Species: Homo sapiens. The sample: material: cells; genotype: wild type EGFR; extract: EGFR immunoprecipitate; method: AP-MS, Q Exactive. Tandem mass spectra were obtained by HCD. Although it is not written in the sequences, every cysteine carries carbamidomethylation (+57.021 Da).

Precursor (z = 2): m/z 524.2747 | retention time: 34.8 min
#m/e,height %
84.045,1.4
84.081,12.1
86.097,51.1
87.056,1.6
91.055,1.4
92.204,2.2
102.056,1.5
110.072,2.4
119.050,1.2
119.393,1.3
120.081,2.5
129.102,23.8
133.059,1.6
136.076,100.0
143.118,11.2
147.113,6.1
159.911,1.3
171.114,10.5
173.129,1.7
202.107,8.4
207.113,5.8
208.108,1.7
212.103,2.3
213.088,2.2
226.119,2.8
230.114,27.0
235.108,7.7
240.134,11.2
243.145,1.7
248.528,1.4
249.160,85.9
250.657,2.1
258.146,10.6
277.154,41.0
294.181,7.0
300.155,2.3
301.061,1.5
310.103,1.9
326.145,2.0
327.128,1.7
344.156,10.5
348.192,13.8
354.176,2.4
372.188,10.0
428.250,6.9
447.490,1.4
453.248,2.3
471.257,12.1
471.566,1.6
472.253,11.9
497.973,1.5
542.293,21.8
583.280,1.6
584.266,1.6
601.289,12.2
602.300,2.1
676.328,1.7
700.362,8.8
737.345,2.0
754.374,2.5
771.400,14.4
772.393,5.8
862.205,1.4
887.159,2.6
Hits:
1) LYAVEKNPN (99%)
PTMs: none; Molecular formula: C47H74N12O15; Error: -4.6 ppm; Intensity explained: 81%; Bond coverage: 7 of 8; Protein: Protein arginine N-methyltransferase 5 (PRMT5, O14744); Taxon: Homo sapiens; Neutral mass: 1046.535 Da
Fragment matches: y1 = 133.059 | y2 = 230.114 | y3 = 344.156 | y4 = 472.253 | y5 = 601.289 | y6 = 700.362 | y7 = 771.400 | b2 = 277.154 | b3 = 348.192 | y2-H2O = 212.103 | y2-NH3 = 213.088 | y3-H2O = 326.145 | y3-NH3 = 327.128 | y5-H2O = 583.280 | y5-NH3 = 584.266 | y7-NH3 = 754.374 | a2 = 249.160 | internal-AV-CO = 143.118 | internal-AV = 171.114 | internal-YA-CO = 207.113 | internal-YA = 235.108 | internal-EK-H2O = 240.134 | internal-KN = 243.145 | internal-EK = 258.146 | internal-AVE = 300.155 | internal-EKN-H2O = 354.176 | internal-EKN = 372.188 | internal-AVEK = 428.250 | internal-VEKN = 471.257 | Imm-E-H2O = 84.045 | Imm-K-NH3 = 84.081 | Imm-L/I = 86.097 | Imm-N = 87.056 | Imm-E = 102.056 | Imm-Y = 136.076